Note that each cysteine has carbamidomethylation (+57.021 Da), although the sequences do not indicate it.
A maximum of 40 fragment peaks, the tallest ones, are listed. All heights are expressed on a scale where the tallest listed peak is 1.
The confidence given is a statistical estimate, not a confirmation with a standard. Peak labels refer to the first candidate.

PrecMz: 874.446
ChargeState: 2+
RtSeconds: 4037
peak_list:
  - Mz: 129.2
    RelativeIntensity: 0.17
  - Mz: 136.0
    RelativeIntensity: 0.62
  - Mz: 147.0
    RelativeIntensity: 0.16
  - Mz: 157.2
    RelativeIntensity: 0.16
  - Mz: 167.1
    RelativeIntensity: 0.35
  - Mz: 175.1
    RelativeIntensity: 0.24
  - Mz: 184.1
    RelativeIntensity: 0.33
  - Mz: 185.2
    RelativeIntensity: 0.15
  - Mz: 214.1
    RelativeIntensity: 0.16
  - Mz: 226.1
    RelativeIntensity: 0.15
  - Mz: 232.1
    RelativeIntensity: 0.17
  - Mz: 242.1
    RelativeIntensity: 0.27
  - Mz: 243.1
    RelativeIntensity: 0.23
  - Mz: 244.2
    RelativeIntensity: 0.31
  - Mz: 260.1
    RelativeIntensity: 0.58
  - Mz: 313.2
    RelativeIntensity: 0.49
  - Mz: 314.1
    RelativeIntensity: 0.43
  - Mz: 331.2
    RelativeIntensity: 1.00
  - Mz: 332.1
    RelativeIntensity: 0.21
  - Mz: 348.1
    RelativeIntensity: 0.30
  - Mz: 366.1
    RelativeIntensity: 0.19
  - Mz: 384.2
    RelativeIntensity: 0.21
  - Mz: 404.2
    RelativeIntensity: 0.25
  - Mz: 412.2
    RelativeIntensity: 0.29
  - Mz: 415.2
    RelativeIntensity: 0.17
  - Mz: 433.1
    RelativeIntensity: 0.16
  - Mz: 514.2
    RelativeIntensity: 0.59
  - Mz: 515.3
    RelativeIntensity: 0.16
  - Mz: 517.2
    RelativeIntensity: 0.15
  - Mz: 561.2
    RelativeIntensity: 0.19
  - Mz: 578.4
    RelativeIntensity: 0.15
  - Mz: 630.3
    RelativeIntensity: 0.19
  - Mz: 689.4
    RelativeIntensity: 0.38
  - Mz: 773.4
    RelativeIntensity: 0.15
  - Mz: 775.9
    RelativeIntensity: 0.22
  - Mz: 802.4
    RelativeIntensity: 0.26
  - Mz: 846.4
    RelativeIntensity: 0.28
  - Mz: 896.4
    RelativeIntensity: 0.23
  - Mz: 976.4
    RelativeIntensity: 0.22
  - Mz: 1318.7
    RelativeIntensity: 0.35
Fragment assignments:
b3 331.2
b2 260.1
b3-H2O 313.2
y11 1318.7
y2 244.2
b4-H2O 412.2
b2-H2O 242.1
y3 404.2
y5 630.3
y1-H2O 129.2
a2 232.1
y1 147.0
y2-H2O 226.1
y4 517.2
Call: QMAVPSFTQQILCPK
Confidence: secure
PTMs: only the fixed ones | Molecular formula: C77H126N20O22S2 | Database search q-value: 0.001 | Species: Homo sapiens | Observed mass: 1746.877 Da

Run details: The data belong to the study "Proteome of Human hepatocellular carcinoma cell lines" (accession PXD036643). The sample was prepared from Homo sapiens. The sample: run type: fraction series; strain: HCCLM3; material: cultured cells; health: hepatocellular carcinoma; medium: DMEM with 10% fetal bovine serum; extract: whole-cell lysate tryptic peptides, high-pH reversed-phase fractionated; fraction: 1. enzyme=trypsin. The instrument in this experiment was Q Exactive HF; ions were fragmented by HCD. Fragments were measured at unit resolution, so match them within 0.5 m/z.